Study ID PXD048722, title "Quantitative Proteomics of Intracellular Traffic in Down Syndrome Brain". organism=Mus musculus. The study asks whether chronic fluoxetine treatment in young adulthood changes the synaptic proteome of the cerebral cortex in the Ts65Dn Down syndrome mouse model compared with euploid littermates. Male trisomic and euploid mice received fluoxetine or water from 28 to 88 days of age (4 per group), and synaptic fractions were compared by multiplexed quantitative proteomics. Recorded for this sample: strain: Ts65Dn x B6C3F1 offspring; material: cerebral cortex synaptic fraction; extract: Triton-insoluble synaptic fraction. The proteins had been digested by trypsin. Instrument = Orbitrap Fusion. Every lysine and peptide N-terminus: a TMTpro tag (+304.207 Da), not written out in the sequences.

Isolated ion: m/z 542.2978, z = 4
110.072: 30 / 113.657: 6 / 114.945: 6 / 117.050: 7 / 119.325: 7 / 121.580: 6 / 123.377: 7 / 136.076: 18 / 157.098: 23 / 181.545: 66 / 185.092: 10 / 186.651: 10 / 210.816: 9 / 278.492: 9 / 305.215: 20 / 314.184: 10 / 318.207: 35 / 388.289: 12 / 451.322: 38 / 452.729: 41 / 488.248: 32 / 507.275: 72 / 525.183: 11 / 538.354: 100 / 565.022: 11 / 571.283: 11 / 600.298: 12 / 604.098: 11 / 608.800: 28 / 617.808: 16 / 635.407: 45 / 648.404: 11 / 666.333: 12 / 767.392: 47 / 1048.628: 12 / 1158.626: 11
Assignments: H immonium at 110.072; Y immonium at 136.076; internal-SP-CO at 157.098; internal-SP at 185.092; tag ion at 305.215; y(3) 2+ at 318.207; y(1) at 451.322; b(5) 2+ at 452.729; b(6) 2+ at 488.248; b(2) at 507.275; y(2) at 538.354; b(9)-H2O 2+ at 608.800; b(9) 2+ at 617.808; y(3) at 635.407; b(10) 2+ at 666.333; b(4) at 767.392
Candidates:
  SDPYHATTGPLSPSK, probability 0.99
Molecular formula: C84[13C]14H154N20[15N]4O30 | Cleavages seen: 9 of 14 | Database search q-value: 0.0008 | Protein match: Gap junction alpha-1 protein (Gja1, P23242) | Taxon: Mus musculus | Measured neutral mass: 2165.162 Da | Order not shown by the fragments: S1-D2, P3-Y4, T7-G9, L11-S12